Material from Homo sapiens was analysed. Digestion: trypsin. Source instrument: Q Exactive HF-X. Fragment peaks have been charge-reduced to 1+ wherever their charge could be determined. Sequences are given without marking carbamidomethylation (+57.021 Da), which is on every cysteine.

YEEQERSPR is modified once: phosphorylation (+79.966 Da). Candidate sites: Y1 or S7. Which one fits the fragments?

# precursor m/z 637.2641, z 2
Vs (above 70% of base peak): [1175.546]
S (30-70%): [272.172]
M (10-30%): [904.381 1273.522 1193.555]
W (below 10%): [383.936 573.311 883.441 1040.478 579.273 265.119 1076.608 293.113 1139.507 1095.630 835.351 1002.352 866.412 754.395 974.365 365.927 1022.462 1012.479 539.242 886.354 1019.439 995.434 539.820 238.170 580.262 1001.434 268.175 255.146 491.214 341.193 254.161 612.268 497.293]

Modified at S7: YEEQERS[Phospho]PR. Ion evidence (b(2) at 293.113, y(7)++ at 491.214 and b(6) at 835.351) fits S7, not Y1.

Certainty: very strong, 99%
What each peak is: y(2) 272.172 | b(7)-H3PO4 904.381 | precursor 1273.522 | y(7)-H3PO4 883.441 | a(2) 265.119 | b(2) 293.113 | b(6) 835.351 | b(7) 1002.352 | y(6)-H3PO4 754.395 | a(7) 974.365 | y(8)-H3PO4 1012.479 | b(8)-H3PO4 1001.434 | y(2)-NH3 255.146 | y(7)++ 491.214 | y(3)-H3PO4 341.193 | y(2)-H2O 254.161 | y(4)-H3PO4 497.293